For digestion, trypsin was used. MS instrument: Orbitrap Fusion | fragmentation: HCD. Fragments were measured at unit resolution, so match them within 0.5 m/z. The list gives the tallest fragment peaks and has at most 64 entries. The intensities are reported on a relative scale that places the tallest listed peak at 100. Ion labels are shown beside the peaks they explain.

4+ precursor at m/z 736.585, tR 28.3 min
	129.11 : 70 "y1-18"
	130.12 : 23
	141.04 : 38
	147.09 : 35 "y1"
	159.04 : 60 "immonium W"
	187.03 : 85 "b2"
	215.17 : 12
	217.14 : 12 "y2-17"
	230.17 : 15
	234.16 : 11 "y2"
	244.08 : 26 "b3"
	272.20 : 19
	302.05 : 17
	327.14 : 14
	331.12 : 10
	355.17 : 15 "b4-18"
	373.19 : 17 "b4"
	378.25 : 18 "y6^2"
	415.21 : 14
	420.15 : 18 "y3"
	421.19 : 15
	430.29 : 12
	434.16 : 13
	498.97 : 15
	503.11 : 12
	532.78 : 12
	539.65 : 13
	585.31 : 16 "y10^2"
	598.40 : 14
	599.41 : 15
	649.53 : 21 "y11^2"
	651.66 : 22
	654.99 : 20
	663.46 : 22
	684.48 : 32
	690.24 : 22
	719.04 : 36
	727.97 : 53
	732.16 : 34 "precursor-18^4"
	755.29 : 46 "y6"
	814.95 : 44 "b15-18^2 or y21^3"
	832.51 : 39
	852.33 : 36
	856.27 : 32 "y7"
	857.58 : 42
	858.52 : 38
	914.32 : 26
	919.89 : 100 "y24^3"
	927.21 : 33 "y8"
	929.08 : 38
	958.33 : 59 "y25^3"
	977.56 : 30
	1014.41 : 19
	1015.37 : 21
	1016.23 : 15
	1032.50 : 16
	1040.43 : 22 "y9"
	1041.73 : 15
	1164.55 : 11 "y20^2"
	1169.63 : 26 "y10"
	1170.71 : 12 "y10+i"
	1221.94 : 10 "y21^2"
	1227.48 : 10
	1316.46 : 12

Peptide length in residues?
The peptide is 26 residues long.

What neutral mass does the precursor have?
Applying (m/z − 1.00728) × 4 yields 2942.311 Da.

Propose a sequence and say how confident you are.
{"ADGEQDEEEKDDGEVKEIATPTHWSK": "99%"}

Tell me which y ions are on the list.
y1, y2, y3, y6, y7, y8, y9, y10, y11, y20, y21, y24 and y25.

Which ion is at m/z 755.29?
m/z 755.29 is assigned as y6, that is, the last 6 residues (PTHWSK), charge 1+.

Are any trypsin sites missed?
Yes: after K10 and K16 (2 in all).